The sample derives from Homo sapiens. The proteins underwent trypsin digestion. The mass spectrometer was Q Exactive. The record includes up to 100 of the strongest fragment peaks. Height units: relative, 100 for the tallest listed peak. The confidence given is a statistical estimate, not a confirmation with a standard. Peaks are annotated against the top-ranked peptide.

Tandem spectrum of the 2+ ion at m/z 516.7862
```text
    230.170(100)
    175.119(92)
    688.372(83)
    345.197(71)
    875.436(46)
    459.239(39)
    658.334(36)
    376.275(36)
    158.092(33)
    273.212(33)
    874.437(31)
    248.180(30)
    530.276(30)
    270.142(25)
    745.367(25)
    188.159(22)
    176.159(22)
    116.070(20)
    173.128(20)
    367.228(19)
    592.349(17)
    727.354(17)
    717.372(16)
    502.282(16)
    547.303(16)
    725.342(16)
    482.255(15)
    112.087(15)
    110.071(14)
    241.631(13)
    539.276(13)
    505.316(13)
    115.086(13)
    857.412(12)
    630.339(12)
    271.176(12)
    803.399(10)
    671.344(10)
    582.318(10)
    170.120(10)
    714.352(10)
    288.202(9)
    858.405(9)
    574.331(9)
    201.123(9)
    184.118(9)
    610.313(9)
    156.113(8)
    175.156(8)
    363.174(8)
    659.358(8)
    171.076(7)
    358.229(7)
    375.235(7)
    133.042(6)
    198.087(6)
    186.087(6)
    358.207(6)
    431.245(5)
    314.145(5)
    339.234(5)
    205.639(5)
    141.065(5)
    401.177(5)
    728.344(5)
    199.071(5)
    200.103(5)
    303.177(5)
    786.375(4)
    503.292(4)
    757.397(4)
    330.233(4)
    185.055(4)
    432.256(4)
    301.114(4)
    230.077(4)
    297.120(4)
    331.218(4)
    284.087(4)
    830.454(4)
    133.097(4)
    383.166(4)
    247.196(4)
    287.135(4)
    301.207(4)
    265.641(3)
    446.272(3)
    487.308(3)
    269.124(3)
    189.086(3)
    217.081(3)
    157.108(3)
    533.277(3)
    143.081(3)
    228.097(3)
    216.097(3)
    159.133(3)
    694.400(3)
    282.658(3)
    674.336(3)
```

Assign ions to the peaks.
imm. R-NH3 (112.09), y1-H2O+ (157.11), y1-NH3+ (158.09), y1+ (175.12), whole tag (230.17), AQS-H2O internal (269.12), y2-NH3+ (271.18), AQS internal (287.14), y2+ (288.20), NAQ internal (314.15), b1+ (345.20), y3-NH3+ (358.21), y3+ (375.24), NAQS internal (401.18), a2+ (431.25), b2+ (459.24), a3+ (502.28), y4+ (503.29), b3+ (530.28), y5+ (574.33), a4+ (630.34), b4+ (658.33), y6-NH3+ (671.34), y6+ (688.37), a5+ (717.37), b5-H2O+ (727.35), b5-NH3+ (728.34), b5+ (745.37)

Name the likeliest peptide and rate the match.
(tmt)-N(deam)NAQSIR - high, 99%